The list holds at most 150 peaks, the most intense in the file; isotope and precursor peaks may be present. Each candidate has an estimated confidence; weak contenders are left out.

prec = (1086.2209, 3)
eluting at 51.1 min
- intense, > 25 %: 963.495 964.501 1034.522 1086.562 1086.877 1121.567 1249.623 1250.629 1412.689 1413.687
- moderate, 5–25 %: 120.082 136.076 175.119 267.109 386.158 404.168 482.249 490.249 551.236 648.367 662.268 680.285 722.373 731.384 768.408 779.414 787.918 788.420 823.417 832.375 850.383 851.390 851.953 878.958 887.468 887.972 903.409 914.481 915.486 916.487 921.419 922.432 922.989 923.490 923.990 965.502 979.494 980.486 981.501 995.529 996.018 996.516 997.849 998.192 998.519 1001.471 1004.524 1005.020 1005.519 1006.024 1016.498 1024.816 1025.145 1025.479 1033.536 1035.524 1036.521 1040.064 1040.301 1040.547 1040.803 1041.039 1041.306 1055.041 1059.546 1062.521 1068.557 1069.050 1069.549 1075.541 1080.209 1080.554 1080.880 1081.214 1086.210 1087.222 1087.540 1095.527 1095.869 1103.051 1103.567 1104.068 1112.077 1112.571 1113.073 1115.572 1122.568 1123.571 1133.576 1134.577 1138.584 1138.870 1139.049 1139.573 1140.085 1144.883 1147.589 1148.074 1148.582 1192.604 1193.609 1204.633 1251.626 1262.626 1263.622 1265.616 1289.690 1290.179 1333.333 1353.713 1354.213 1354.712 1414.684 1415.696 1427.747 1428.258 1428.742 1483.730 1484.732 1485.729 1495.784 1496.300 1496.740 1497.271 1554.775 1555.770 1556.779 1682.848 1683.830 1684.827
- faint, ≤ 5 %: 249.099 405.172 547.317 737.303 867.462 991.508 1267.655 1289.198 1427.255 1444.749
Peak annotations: [(175.119, "y1 +R"), (547.317, "y5"), (648.367, "y6 +T"), (779.414, "y7 +M"), (963.495, "y9 +PS"), (482.249, "y9++"), (1121.567, "y11 +SA"), (1192.604, "y12 +A"), (1249.623, "y13 +G"), (1412.689, "y14 +Y"), (1483.730, "y15 +A"), (1554.775, "y16 +A"), (1682.848, "y17 +Q"), (1289.198, "y26++"), (1353.713, "y27++ +E"), (1427.255, "y28++ +F"), (1495.784, "y29++ +H"), (267.109, "b2 +EH"), (404.168, "b3 +H"), (551.236, "b4 +F"), (680.285, "b5 +E"), (737.303, "b6 +G"), (850.383, "b7 +I"), (921.419, "b8 +A"), (1034.522, "b9 +L"), (1133.576, "b10 +V"), (1262.626, "b11 +E"), (731.384, "b13++ +KA"), (787.918, "b14++ +L"), (851.953, "b15++ +Q"), (887.468, "b16++ +A"), (922.989, "b17++ +A"), (1004.524, "b18++ +Y"), (1068.557, "b20++ +GA"), (1112.077, "b21++ +S"), (1147.589, "b22++ +A"), (1103.567, "y11-H2O"), (249.099, "b2-H2O"), (386.158, "b3-H2O"), (662.268, "b5-H2O"), (832.375, "b7-H2O"), (903.409, "b8-H2O"), (1016.498, "b9-H2O"), (1115.572, "b10-H2O"), (1444.749, "b13-NH3"), (722.373, "b13-H2O++"), (878.958, "b16-NH3++"), (914.481, "b17-NH3++"), (995.529, "b18-H2O++"), (996.018, "b18-NH3++"), (1059.546, "b20-H2O++"), (1103.051, "b21-H2O++"), (1138.584, "b22-H2O++"), (1139.049, "b22-NH3++"), (1080.209, "precursor-H2O+++"), (1080.554, "precursor-NH3+++"), (120.082, "imm. F"), (136.076, "imm. Y"), (405.172, "b3 iso1"), (788.420, "b14++ iso1"), (851.390, "b7 iso1"), (887.972, "b16++ iso1"), (923.490, "b17++ iso1"), (923.990, "b17++ iso2"), (964.501, "y9 iso1"), (965.502, "y9 iso2"), (996.516, "b18-NH3++ iso1"), (1005.020, "b18++ iso1"), (1005.519, "b18++ iso2"), (1006.024, "b18++ iso3"), (1035.524, "b9 iso1"), (1036.521, "b9 iso2"), (1069.050, "b20++ iso1"), (1069.549, "b20++ iso2"), (1080.880, "precursor-NH3+++ iso1"), (1081.214, "precursor-NH3+++ iso2"), (1112.571, "b21++ iso1"), (1113.073, "b21++ iso2"), (1122.568, "y11 iso1"), (1123.571, "y11 iso2"), (1134.577, "b10 iso1"), (1193.609, "y12 iso1"), (1250.629, "y13 iso1"), (1251.626, "y13 iso2"), (1263.622, "b11 iso1"), (1289.690, "y26++ iso1"), (1354.213, "y27++ iso1"), (1354.712, "y27++ iso2"), (1413.687, "y14 iso1"), (1414.684, "y14 iso2"), (1415.696, "y14 iso3"), (1427.747, "y28++ iso1"), (1428.258, "y28++ iso2"), (1484.732, "y15 iso1"), (1485.729, "y15 iso2"), (1555.770, "y16 iso1"), (1556.779, "y16 iso2")]
Putative peptide: EHHFEGIALVEKALQAAYGASAPSMTSATLR, probability 99%
Elemental formula: C143H226N40O45S
Precursor error: +1.9 ppm
Matched intensity: 72%
Bond coverage: 24 of 30
Organism: Homo sapiens
Precursor neutral mass: 3255.641 Da
Residues the ladder does not order: E1-H2, K12-A13, P23-S24, S27-L30

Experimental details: The sample was taken from Homo sapiens. Enzyme: trypsin. Method used for fragmentation: HCD.